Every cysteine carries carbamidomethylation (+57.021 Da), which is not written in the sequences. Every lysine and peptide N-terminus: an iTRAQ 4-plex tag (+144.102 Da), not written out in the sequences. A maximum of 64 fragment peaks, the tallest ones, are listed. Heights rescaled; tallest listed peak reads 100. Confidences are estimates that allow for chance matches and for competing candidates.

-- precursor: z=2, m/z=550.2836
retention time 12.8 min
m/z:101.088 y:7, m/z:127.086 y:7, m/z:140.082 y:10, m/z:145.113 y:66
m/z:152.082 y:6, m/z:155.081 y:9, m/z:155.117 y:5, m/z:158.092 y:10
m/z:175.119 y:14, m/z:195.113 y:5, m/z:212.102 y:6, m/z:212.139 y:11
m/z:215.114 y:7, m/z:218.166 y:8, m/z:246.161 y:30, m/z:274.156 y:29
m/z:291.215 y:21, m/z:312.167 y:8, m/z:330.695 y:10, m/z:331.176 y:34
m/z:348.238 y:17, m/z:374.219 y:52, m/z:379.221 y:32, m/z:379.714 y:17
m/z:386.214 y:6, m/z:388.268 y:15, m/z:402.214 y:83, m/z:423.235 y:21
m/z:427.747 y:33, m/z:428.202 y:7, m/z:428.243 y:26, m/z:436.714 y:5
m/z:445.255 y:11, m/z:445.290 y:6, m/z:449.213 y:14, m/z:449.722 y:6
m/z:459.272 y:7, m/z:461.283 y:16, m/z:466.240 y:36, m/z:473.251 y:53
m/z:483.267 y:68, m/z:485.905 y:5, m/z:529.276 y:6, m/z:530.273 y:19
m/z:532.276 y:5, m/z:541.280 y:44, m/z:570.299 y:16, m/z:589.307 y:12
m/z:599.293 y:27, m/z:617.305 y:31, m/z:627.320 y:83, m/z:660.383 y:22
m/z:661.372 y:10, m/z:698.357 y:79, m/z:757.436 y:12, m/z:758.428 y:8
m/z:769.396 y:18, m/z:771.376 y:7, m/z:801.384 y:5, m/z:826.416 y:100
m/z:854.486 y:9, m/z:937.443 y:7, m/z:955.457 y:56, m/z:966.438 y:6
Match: EGAAGSPGGPR
Conf.: high, 99%
Modified residues: only the fixed ones; Elemental formula: C42[13C]3H74N15[15N]O16; Mass error: -1.2 ppm; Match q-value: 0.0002; Protein match: Smoothelin (SMTN, P53814); Location: 774-784; Order taken from the database: G9-P10
Ion assignments:
826.42: y10
402.21: b3
627.32: y7
698.36: y8
483.27: y5
473.25: b4
374.22: a3
541.28: parent-H2O(2+)
466.24: y5-NH3
331.18: b2
617.31: b6
246.16: a1
274.16: b1
599.29: b6-H2O
530.27: b5
769.40: y9
570.30: y6
175.12: y1
589.31: a6
445.26: a4
158.09: y1-NH3
155.08: int. PG
312.17: y3-NH3
771.38: b8
127.09: int. PG-CO
386.21: y4
212.10: int. PGG

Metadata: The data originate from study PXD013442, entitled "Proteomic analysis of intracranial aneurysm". The sample was sourced from Homo sapiens. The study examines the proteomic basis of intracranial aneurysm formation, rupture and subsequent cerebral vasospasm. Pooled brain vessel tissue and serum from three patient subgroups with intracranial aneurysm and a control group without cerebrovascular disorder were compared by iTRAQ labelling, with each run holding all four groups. Pooled tissue disrupted in liquid nitrogen, lysed in 0.5% SDS/100 mM TEAB, BCA assay; serum pooled and depleted with MARS-14 column; iTRAQ labelling; LC-MS/MS on LTQ Orbitrap. Sample details: material: brain vessel tissue; groups in itraq mix: control and three intracranial aneurysm subgroups (pooled). Protein digestion was performed with trypsin. Note that the data were acquired on LTQ Orbitrap with HCD fragmentation.